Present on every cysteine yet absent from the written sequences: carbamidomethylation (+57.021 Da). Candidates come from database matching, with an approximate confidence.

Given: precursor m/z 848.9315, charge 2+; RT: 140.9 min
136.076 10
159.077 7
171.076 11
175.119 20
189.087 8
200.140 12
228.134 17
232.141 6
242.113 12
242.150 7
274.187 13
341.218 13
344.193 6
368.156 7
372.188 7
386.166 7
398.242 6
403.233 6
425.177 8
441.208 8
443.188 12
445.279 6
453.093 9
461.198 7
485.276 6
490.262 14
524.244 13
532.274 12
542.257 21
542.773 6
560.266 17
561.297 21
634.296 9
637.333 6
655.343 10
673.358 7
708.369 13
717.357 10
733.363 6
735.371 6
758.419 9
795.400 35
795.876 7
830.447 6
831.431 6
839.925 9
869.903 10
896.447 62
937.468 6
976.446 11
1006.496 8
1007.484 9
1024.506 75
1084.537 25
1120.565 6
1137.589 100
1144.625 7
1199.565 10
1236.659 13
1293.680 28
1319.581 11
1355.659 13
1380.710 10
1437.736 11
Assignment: TSAGSGVLQTSFASEVR
Conf.: firm, 99%
PTMs: none; Formula: C71H117N21O27; Theoretical neutral mass: 1695.8428 Da; Order taken from the database: T1-S2
Peak labels:
y1 +R: 175.119
y2 +V: 274.187
y3 +E: 403.233
y4 +S: 490.262
y5 +A: 561.297
y6 +F: 708.369
y7 +S: 795.400
y8 +T: 896.447
y9 +Q: 1024.506
y10 +L: 1137.589
y11 +V: 1236.659
y12 +G: 1293.680
y13 +S: 1380.710
y14 +G: 1437.736
b2 +TS: 189.087
b6: 461.198
b7 +V: 560.266
b8 +L: 673.358
y9-H2O: 1006.496
y9-NH3: 1007.484
y10-NH3: 1120.565
b2-H2O: 171.076
b3-H2O: 242.113
b5-H2O: 386.166
b6-H2O: 443.188
b7-H2O: 542.257
b8-H2O: 655.343
a7: 532.274
parent-H2O++: 839.925
internal SA: 159.077
internal LQ: 242.150
internal VLQ: 341.218
internal GVLQ: 398.242

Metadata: The sample: organism: Synechococcus; treatment: cyanophage infection. Peptides were produced with trypsin as the protease. MS2 spectra: HCD, acquired on Q Exactive.